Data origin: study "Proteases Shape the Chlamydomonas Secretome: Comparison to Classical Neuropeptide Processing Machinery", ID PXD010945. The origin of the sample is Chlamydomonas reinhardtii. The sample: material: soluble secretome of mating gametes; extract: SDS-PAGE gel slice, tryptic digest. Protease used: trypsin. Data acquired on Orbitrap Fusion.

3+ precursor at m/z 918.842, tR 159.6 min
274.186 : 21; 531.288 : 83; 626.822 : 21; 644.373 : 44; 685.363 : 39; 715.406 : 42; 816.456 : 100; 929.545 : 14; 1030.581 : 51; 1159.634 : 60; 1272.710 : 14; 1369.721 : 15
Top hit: ITGSLHM(+15.99)TIQTAVLIETLTALGAEVR (fairly high)
PTMs: oxidation on M7
Chemical formula: C120H208N32O39S
Calculated monoisotopic mass: 2753.4997 Da
Matched intensity: 100%
Cleavages seen: 10 of 25
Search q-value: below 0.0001
Protein match: Adenosylhomocysteinase (CHLRE_03g204250v5, A8IXE0)
Protein's organism: Chlamydomonas reinhardtii
Stretches of unproven order: I1-V13, G22-E24, V25-R26
Peak labels: 274.186 y2; 531.288 y5; 626.822 b12-H2O 2+; 644.373 y6; 685.363 b13 2+; 715.406 y7; 816.456 y8; 929.545 y9; 1030.581 y10; 1159.634 y11; 1272.710 y12; 1369.721 b13